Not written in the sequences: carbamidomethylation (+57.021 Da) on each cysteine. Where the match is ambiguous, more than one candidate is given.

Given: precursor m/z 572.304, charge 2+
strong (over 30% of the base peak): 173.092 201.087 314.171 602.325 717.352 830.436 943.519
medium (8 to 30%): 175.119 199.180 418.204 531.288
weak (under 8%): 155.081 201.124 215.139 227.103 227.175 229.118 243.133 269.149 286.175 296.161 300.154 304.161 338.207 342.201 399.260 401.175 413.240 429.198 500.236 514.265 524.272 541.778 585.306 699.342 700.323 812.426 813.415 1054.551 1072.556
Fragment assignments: y1+ +R 175.119; y2+ +E 304.161; y3+ +N 418.204; y4+ +L 531.288; y5+ +A 602.325; y6+ +D 717.352; y7+ +L 830.436; y8+ +L 943.519; y9+ +E 1072.556; b2+ +AE 201.087; b3+ +L 314.171; y3-NH3+ 401.175; y4-NH3+ 514.265; y6-H2O+ 699.342; y6-NH3+ 700.323; y7-H2O+ 812.426; y7-NH3+ 813.415; y9-H2O+ 1054.551; b3-H2O+ 296.161; b5-H2O+ 524.272; a2+ 173.092; a3+ 286.175; int(LL-CO) 199.180; int(LD-CO) 201.124; int(EL-CO) 215.139; int(LL) 227.175; int(LD) 229.118; int(EL) 243.133; int(LDA) 300.154; int(LLD) 342.201; int(LLDA) 413.240
Plausible peptides: {"AELLDALNER": "99%"}
PTMs: none
Matched intensity: 96%
Cleavages seen: 9 of 9
Precursor neutral mass: 1142.593 Da

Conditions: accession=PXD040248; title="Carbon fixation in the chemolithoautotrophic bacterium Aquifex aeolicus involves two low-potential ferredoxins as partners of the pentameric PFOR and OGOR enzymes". The sample under study is from Aquifex aeolicus. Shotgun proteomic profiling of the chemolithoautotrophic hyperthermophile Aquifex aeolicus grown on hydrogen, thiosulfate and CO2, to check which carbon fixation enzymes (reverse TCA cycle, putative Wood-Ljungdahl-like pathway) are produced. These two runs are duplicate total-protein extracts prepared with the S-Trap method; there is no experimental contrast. Sample conditions: strain: VF5; material: cells; medium: SME mineral medium with thiosulfate under H2/CO2; time: late exponential phase; extract: total protein extract (5% SDS), S-Trap digestion. Digest: trypsin. The mass spectrometer used was Q Exactive, with HCD as the fragmentation method.